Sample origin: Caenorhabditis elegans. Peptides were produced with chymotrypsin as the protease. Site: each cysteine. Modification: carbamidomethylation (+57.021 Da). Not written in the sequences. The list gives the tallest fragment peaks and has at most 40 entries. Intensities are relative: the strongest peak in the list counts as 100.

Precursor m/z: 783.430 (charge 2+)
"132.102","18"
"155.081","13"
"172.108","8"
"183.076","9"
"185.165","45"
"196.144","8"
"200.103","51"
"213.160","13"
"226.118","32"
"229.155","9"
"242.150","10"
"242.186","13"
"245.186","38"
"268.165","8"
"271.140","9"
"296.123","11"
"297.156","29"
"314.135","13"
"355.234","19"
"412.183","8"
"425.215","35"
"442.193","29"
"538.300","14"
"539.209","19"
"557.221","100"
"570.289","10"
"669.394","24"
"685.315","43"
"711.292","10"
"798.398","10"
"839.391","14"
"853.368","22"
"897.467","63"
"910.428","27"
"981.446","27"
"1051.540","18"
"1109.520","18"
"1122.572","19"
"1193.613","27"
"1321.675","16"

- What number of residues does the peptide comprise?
  15 amino acid residues.

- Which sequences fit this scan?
  VIKPSEQDPGAAQLL [99%]

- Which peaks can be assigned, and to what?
  132.10 y1 | 245.19 y2 | 669.39 y7 | 213.16 b2 | 897.47 b8 | 1051.54 b10 | 1122.57 b11 | 1193.61 b12 | 1321.68 b13 | 355.23 y3-H2O | 185.17 a2 | 200.10 int. GAA | 226.12 int. PGA | 271.14 int. AAQ | 296.12 int. PSE-H2O | 297.16 int. PGAA | 314.14 int. PSE | 425.22 int. PGAAQ | 442.19 int. PSEQ | 538.30 int. PGAAQL | 557.22 int. PSEQD

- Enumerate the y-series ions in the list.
  y1, y2 and y7.